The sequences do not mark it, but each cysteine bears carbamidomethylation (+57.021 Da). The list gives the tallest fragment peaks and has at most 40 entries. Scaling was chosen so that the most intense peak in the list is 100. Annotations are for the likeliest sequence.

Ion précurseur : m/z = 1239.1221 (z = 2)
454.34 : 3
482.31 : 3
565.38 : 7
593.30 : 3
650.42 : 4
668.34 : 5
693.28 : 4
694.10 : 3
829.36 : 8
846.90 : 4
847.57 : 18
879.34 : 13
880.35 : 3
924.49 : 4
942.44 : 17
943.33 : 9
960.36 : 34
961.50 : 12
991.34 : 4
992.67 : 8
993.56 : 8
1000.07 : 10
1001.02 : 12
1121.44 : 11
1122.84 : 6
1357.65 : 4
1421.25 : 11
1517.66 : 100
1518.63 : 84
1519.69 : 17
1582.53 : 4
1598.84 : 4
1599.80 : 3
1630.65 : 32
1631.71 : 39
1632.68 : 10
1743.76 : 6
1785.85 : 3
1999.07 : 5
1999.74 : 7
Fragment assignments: y(5) = 565.38, y(6) = 693.28, y(8) = 879.34, y(9) = 992.67, y(10) = 1121.44, y(14) = 1517.66, y(15) = 1630.65, y(16) = 1743.76, y(19) = 1999.07, y(19)²⁺ = 1000.07, b(8) = 847.57, b(9) = 960.36, b(15) = 1598.84, b(8)-H2O = 829.36, b(9)-H2O = 942.44, y(8)+i = 880.35, b(9)-H2O+i = 943.33, b(9)+i = 961.50, y(14)+i = 1518.63, b(15)+i = 1599.80, y(15)+i = 1631.71
Candidate: GEYEPGTILPGEIELGEQFGVSR [90%]
Mods: none | Chemical formula: C110H169N27O38 | Calculated monoisotopic mass: 2476.2122 Da | Precursor error: +7.0 ppm | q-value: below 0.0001 | Organism: Escherichia coli | Observed mass: 2476.230 Da | Residues whose order the peaks leave open: G1-E4, P5-T7, P10-I13, G16-E17, F19-R23

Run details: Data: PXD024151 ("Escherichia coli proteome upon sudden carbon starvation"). The sample was sourced from Escherichia coli. The study compares the proteome of Escherichia coli in exponential growth in LB with cells that were suddenly shifted to carbon-free M9 salts for 4 hours. Each condition has two biological replicates, analysed label-free. Recorded for this sample: material: cells. The sample was digested using trypsin. Fragmentation: CID; instrument: LTQ Orbitrap Elite. Low-resolution MS/MS; allow 0.5 m/z on fragment masses.